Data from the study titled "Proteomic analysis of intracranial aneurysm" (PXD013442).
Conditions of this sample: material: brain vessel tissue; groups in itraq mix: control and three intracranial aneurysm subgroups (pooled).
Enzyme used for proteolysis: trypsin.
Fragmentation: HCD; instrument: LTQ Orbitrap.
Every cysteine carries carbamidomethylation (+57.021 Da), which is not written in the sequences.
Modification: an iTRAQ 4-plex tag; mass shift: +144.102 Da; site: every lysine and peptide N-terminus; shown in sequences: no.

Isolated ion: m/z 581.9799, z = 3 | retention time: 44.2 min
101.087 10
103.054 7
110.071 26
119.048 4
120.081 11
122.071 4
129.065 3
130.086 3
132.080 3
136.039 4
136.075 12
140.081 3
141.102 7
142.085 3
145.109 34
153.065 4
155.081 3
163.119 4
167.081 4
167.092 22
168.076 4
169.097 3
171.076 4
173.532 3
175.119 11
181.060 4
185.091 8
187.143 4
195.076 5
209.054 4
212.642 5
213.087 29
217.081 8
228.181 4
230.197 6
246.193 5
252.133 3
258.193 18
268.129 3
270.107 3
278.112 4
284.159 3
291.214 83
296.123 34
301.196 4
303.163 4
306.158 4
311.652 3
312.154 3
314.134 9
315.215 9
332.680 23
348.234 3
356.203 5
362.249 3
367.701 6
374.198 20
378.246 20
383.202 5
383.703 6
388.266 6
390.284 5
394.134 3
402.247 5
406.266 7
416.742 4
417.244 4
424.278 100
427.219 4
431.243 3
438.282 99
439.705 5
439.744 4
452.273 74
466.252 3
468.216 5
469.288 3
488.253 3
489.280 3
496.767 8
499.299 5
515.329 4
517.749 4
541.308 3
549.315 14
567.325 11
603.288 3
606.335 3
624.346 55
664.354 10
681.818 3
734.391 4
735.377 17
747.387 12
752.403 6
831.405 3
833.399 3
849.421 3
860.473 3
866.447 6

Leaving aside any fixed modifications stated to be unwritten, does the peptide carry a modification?
No modification to report.

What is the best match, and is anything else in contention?
LGHPDTLNQGEFK 99%

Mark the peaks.
y1 +K = 291.21, y2 +F = 438.28, y3 +E = 567.33, y4 +G = 624.35, y5 +Q = 752.40, y6 +N = 866.45, b1 +L = 258.19, b2 +G = 315.22, b3 +H = 452.27, b5 +PD = 664.35, b5^2 = 332.68, b6^2 +T = 383.20, b7^2 +L = 439.74, b8^2 +N = 496.77, y3-H2O = 549.32, y4-H2O = 606.34, y5-H2O = 734.39, y5-NH3 = 735.38, y5-H2O^2 = 367.70, y6-NH3 = 849.42, b6-H2O = 747.39, b6-H2O^2 = 374.20, b7-H2O = 860.47, b8-NH3^2 = 488.25, a1 = 230.20, a3 = 424.28, internal-PD-CO = 185.09, internal-PD = 213.09, internal-DT = 217.08, internal-PDT-H2O = 296.12, internal-PDT = 314.13, internal-PDTL = 427.22, immonium H = 110.07, immonium F = 120.08, tag ion = 145.11

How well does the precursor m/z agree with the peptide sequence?
The theoretical m/z is 581.9804, which gives an error of -0.9 ppm.

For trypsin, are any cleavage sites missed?
No.